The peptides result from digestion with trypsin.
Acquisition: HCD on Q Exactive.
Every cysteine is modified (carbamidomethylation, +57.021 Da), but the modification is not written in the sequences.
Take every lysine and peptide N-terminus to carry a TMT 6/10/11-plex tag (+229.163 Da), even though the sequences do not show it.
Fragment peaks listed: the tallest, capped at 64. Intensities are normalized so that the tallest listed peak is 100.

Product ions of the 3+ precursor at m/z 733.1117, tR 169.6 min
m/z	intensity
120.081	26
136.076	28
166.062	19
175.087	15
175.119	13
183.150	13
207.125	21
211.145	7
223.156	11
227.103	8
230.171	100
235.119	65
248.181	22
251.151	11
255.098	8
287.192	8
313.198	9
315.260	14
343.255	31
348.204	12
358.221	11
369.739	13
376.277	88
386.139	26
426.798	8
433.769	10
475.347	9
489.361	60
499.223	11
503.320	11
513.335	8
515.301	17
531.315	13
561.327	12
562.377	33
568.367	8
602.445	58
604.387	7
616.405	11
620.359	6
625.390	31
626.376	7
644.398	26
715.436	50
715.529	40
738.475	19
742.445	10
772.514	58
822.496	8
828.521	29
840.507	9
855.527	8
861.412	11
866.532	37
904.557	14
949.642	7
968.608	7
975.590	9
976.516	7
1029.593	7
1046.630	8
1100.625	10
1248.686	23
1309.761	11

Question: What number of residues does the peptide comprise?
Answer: Its length is 16 residues.

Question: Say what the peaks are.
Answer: 376.277: y(1) +K | 489.361: y(2) +I | 602.445: y(3) +I | 715.529: y(4) +I | 426.798: y(5)++ +H | 949.642: y(6) +P | 287.192: b(1) +G | 531.315: b(3) +PF | 644.398: b(4) +I | 715.436: b(5) +A | 828.521: b(6) +I | 975.590: b(7) +F | 1046.630: b(8) +A | 1248.686: b(10) +SD | 503.320: a(3) | 616.405: a(4) | 348.204: internal-PHI | 120.081: Imm-F | 230.171: intact tag

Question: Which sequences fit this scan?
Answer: GPFIAIFASDPHIIIK (firm, 99%)

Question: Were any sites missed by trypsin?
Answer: Zero missed sites.